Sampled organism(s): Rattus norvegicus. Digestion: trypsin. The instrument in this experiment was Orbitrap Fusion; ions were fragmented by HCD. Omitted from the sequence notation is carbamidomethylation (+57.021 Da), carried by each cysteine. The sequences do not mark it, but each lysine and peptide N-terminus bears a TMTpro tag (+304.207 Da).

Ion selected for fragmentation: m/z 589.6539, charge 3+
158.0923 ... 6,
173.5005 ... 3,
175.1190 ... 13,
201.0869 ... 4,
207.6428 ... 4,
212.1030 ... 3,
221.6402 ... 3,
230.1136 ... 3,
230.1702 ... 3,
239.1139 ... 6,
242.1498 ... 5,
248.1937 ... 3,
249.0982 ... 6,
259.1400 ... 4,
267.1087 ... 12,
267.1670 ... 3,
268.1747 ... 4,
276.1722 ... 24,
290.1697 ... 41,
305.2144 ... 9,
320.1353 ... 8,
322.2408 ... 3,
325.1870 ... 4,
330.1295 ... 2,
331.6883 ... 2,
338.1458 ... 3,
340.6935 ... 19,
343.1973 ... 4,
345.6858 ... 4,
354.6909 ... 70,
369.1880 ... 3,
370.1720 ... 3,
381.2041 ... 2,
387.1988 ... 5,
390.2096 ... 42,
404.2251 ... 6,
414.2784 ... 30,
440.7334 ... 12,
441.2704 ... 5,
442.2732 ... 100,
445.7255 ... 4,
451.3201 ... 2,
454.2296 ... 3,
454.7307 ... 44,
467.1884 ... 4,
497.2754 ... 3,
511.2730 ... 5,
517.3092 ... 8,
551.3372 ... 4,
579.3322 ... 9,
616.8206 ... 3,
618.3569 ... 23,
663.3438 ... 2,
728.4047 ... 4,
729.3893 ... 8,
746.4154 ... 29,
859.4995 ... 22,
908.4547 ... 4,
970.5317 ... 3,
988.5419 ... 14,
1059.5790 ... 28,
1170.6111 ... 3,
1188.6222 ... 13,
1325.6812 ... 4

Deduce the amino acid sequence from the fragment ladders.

The 3+ precursor at m/z 589.6539 corresponds to a neutral mass of 1765.940 Da.

y series read C-terminus first; origin at water plus a proton (19.018):
y1 175.1190: +156.1012 = R
y3 404.2251: +229.1061 = possibly Q + T
y4 517.3092: +113.0841 = L/I
y5 618.3569: +101.0477 = T
y6 746.4154: +128.0585 = Q
y7 859.4995: +113.0841 = L/I
y8 988.5419: +129.0424 = E
y9 1059.5790: +71.0371 = A
y10 1188.6222: +129.0432 = E
y11 1325.6812: +137.0590 = H
Gap between the last y ion and the whole peptide (MH+): 441.27 = H with the terminal +304.21

b series, reading in from the N-terminus, initial value a proton (1.007):
b1 442.2732: +441.2659 = H with the terminal +304.21
b2 579.3322: +137.0590 = H
b? 908.4547: +329.1225 = unidentified residues

From these steps alone: HHEAELQTL[229.1061 Da]R. Each L may be isoleucine.

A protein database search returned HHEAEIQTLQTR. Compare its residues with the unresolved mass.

The gap of 229.1061 is QT, calculated 229.106.
Peptide mass: 1765.940 Da (calculated).

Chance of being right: 0.99
Annotated peaks: {"175.1190": "y1", "404.2251": "y3", "517.3092": "y4", "618.3569": "y5", "746.4154": "y6", "859.4995": "y7", "988.5419": "y8", "1059.5790": "y9", "1188.6222": "y10", "1325.6812": "y11", "663.3438": "y11++", "442.2732": "b1", "221.6402": "b1++", "579.3322": "b2", "290.1697": "b2++", "354.6909": "b3++", "390.2096": "b4++", "908.4547": "b5", "454.7307": "b5++", "511.2730": "b6++", "158.0923": "y1-NH3", "259.1400": "y2-NH3", "387.1988": "y3-NH3", "728.4047": "y6-H2O", "729.3893": "y6-NH3", "970.5317": "y8-H2O", "1170.6111": "y10-H2O", "345.6858": "b3-H2O++", "381.2041": "b4-H2O++", "445.7255": "b5-H2O++", "616.8206": "b8-H2O++", "414.2784": "a1", "551.3372": "a2", "201.0869": "int. EA", "212.1030": "int. QT-H2O", "230.1136": "int. QT", "239.1139": "int. HE-CO", "242.1498": "int. IQ", "249.0982": "int. HE-H2O", "267.1087": "int. HE", "320.1353": "int. HEA-H2O", "325.1870": "int. IQT-H2O", "330.1295": "int. EAE", "338.1458": "int. HEA", "343.1973": "int. IQT", "467.1884": "int. HEAE", "305.2144": "cleaved tag"}